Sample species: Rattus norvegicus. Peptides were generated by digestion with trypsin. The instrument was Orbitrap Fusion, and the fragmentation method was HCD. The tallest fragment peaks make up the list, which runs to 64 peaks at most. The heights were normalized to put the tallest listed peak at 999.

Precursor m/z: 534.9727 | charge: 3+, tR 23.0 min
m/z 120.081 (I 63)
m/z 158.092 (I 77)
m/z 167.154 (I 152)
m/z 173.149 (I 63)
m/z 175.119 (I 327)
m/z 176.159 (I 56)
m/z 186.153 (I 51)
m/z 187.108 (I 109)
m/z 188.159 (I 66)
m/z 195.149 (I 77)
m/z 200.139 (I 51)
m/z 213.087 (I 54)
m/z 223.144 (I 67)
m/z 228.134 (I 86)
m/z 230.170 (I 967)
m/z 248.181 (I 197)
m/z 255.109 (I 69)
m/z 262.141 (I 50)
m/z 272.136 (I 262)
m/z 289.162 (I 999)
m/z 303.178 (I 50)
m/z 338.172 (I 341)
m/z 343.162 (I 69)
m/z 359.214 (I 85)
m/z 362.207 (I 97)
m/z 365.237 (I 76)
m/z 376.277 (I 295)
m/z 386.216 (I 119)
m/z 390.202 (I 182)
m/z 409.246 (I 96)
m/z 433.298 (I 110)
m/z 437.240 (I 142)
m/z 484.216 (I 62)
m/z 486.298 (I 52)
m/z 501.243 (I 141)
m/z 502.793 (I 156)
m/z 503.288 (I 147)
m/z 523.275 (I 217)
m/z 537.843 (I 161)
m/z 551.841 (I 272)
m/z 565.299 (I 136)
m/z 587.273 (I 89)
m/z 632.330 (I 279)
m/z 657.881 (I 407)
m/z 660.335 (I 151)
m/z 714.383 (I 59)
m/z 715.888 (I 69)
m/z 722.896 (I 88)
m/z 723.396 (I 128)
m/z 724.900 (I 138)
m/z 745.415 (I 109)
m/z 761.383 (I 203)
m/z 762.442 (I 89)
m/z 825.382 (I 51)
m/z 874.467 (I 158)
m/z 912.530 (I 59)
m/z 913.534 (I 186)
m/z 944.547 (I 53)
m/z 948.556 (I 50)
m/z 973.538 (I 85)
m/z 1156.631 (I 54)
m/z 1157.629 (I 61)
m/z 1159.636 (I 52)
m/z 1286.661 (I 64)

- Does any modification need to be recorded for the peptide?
  Yes, specifically a TMT 6/10/11-plex tag on the N-terminus, carbamidomethylation on C1 and a TMT 6/10/11-plex tag on K5.

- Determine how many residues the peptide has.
  Its length is 9 residues.

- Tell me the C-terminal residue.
  Arginine (R).

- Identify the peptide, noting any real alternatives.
  [TMT6plex]-C[Carbamidomethyl]LELK[TMT6plex]PDNR [very high]

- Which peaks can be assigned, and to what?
  158.092 = y1-NH3; 175.119 = y1; 230.170 = whole tag; 272.136 = y2-NH3; 289.162 = y2; 362.207 = a1; 390.202 = b1; 484.216 = y4-NH3; 486.298 = y6++; 501.243 = y4; 503.288 = b2; 551.841 = b5++; 632.330 = b3; 657.881 = b7++; 745.415 = b4

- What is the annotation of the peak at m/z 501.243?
  m/z 501.243 is assigned as y4, that is, the last 4 residues (PDNR), charge 1+.

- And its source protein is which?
  Peroxisomal targeting signal 1 receptor (Pex5, Q2M2R8), residues 396 to 404.

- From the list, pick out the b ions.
  b1, b2, b3, b4, b5 and b7.

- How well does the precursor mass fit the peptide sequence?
  m/z (calc) = 534.9728; error = -0.1 ppm.